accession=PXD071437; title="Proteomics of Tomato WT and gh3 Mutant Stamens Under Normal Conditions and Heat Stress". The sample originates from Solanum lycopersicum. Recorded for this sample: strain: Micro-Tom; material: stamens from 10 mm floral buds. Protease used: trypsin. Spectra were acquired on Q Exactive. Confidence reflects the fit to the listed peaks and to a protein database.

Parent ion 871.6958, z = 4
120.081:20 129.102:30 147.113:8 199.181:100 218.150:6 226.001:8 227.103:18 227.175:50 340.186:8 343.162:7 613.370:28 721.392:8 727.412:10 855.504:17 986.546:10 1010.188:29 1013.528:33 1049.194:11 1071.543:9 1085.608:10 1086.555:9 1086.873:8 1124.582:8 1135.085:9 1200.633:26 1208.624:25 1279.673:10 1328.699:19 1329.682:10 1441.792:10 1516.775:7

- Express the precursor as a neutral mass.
  In daltons, 3482.754, from (m/z − 1.00728) × 4.

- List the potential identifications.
  - ILNDPELMAAFKDPDVMAALQDVMKNPANLAK, probability 0.99

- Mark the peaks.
  147.113 y1+ | 218.150 y2+ | 613.370 y6+ | 727.412 y7+ | 855.504 y8+ | 986.546 y9+ | 1085.608 y10+ | 1200.633 y11+ | 1328.699 y12+ | 1441.792 y13+ | 721.392 y13++ | 1013.528 y19++ | 1135.085 y21++ | 1208.624 y22++ | 1279.673 y24++ | 1010.188 y28+++ | 1086.555 y30+++ | 227.175 b2+ | 129.102 y1-H2O+ | 199.181 a2+ | 227.103 internal PE | 340.186 internal PEL | 343.162 internal LND | 120.081 imm F

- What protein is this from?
  STI1 domain-containing protein (LOC101268416, A0A3Q7HV74), residues 369 to 400.